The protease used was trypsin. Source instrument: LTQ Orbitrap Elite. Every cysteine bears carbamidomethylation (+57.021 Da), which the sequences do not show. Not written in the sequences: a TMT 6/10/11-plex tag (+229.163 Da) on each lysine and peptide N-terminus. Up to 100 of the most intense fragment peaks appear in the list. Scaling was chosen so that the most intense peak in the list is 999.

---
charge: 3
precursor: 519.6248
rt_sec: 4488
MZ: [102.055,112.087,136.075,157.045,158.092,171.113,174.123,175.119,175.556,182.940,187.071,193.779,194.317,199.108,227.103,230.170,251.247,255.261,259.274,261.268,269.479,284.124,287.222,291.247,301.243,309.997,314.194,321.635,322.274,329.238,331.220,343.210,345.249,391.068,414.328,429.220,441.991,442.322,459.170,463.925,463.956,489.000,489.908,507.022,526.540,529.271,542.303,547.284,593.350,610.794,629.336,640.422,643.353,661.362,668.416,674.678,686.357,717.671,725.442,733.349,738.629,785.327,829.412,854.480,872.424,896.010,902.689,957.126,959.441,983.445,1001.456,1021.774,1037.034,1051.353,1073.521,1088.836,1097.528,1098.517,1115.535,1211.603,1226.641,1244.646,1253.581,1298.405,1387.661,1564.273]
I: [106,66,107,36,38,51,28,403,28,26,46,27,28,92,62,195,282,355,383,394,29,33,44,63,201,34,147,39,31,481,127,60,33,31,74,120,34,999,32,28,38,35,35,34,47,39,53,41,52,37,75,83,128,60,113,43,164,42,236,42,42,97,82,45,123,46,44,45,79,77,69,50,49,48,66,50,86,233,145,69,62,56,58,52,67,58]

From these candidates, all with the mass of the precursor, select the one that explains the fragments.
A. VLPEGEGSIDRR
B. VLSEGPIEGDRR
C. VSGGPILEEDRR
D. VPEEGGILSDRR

A
Count of matched b and y ions: 9 for A, 6 for B, 4 for C and 4 for D.

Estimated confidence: 99%
Fragment annotation:
mz,ion
102.055,imm(E)
112.087,imm(R-NH3)
158.092,y1-NH3
175.119,y1
187.071,internal EG
199.108,internal PE-CO
227.103,internal PE
230.170,tag ion
284.124,internal PEG
301.243,a1
314.194,y2-NH3
329.238,b1
331.220,y2
414.328,a2
429.220,y3-NH3
442.322,b2
542.303,y4-NH3
629.336,y5-NH3
640.422,a4
668.416,b4
686.357,y6-NH3
725.442,b5
854.480,b6
872.424,y8-NH3
1001.456,y9-NH3
1097.528,y10-H2O
1098.517,y10-NH3
1115.535,y10
1211.603,y11-NH3
1226.641,b10